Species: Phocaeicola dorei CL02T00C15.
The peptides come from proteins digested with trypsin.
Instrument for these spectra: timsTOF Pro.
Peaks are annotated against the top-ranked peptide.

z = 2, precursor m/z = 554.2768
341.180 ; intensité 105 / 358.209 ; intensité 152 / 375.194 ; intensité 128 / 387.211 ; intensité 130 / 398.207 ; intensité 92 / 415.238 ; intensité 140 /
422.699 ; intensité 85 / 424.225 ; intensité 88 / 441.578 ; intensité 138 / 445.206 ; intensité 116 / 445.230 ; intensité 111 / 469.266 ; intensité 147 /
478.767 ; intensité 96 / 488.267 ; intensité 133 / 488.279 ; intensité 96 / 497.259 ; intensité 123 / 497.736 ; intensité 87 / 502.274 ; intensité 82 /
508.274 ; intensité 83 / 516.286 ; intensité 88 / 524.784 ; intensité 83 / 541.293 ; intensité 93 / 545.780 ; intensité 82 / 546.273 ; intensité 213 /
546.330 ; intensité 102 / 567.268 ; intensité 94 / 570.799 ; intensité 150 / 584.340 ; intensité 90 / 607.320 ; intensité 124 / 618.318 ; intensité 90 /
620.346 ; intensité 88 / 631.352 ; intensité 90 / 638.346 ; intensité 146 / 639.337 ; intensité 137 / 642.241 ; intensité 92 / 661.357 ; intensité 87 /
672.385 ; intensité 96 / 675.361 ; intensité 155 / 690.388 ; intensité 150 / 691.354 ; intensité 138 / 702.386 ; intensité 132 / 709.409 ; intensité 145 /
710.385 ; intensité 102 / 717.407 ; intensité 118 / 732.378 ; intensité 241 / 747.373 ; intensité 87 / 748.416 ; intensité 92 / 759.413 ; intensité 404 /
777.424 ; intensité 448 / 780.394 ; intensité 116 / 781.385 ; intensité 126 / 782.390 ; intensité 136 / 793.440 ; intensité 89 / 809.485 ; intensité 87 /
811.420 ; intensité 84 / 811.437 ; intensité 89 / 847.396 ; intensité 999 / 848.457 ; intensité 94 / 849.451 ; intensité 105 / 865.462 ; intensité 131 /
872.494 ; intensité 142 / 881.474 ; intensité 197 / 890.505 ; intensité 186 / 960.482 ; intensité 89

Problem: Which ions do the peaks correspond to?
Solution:
847.396: b8
732.378: y7
546.273: y5
358.209: y3
415.238: y4
445.206: b4-H2O
341.180: y3-NH3
398.207: y4-NH3
960.482: y9

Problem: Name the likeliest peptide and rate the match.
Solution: FLDSVMGPNK
Probability: 99%

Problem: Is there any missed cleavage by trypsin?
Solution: It has none.

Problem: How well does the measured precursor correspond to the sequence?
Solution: The error is -3.6 ppm, given a calculated m/z of 554.2788.

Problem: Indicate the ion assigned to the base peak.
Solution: At m/z 847.396 the ion is b8, which denotes the first 8 residues (FLDSVMGP), charge 1+.